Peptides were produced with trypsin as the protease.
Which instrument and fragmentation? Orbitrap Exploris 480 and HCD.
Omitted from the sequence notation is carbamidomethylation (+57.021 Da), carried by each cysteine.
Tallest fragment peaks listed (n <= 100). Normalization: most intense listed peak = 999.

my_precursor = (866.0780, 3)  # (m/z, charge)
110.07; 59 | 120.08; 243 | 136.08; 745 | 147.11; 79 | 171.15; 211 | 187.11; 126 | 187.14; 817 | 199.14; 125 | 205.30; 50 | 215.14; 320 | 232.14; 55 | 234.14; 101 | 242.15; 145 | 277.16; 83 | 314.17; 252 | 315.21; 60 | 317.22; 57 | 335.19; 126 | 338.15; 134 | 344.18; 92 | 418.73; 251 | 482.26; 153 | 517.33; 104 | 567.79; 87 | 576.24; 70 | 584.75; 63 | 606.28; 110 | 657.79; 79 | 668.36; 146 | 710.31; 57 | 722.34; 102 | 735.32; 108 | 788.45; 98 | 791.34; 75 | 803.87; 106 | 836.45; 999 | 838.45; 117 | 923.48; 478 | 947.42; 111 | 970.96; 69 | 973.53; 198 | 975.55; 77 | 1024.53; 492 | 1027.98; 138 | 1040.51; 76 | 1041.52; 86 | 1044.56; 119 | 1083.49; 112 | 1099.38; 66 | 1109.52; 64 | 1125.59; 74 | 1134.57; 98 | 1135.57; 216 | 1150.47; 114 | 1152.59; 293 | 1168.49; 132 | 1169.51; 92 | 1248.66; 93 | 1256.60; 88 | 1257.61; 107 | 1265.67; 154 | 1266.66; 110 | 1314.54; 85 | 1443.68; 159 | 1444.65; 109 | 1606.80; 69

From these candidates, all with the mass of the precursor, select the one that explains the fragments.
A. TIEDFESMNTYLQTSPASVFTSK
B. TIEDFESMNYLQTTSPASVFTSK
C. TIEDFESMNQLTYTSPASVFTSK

A fits best.

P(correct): 99%
Fragment matches: {"immonium F": 120.08, "immonium Y": 136.08, "y1": 147.11, "int(SV)": 187.11, "a2": 187.14, "b2": 215.14, "y2": 234.14, "int(LQ)": 242.15, "int(YL)": 277.16, "y3": 335.19, "b3": 344.18, "y8^2": 418.73, "y4": 482.26, "y11-H2O^2": 567.79, "b5": 606.28, "y6": 668.36, "b6": 735.32, "y8": 836.45, "y9": 923.48, "y10": 1024.53, "y11-H2O": 1134.57, "y11-NH3": 1135.57, "b10-H2O": 1150.47, "y11": 1152.59, "b10": 1168.49, "y12-NH3": 1248.66, "y12": 1265.67, "b11-NH3": 1314.54, "b12": 1444.65}